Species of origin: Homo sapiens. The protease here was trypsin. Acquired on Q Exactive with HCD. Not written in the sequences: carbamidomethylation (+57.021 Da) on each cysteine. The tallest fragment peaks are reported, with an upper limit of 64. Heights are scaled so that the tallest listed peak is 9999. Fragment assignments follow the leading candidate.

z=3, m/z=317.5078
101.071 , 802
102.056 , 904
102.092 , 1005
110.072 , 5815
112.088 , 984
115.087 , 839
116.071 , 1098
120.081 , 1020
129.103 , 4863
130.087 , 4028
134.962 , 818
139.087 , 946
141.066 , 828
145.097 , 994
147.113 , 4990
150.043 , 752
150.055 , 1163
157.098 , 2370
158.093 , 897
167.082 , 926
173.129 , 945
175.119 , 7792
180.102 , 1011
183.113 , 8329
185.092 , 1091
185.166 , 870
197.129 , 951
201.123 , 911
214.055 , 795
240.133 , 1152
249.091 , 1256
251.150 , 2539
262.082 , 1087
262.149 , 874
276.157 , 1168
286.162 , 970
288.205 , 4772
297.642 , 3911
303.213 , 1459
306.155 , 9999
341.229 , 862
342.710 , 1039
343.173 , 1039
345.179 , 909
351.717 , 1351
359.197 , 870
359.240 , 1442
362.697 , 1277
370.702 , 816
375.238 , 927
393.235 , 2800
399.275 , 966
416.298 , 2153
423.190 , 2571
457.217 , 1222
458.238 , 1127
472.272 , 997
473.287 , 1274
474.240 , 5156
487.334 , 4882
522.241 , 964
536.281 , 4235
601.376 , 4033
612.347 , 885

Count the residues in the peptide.
Residues: 8.

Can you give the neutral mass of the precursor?
949.502 Da [(m/z − 1.00728) × 3].

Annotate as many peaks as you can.
ion	m/z
y1 +K	147.11
y2 +R	303.21
y3 +L	416.30
y4 +A	487.33
y5 +N	601.38
y6 2+ +T	351.72
b2 +TM(+15.99)	249.09
y1-H2O	129.10
y1-NH3	130.09
y3-NH3	399.28
y6-H2O 2+	342.71
b2-CH4SO	185.09
immonium R-NH3	112.09

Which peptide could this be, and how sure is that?
TM(+15.99)TNALRK (0.99)

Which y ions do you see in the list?
y1, y2, y3, y4, y5 and y6.

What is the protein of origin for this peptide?
26S proteasome non-ATPase regulatory subunit 3 (PSMD3, O43242), residues 308 to 315.

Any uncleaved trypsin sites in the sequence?
1, namely after R7.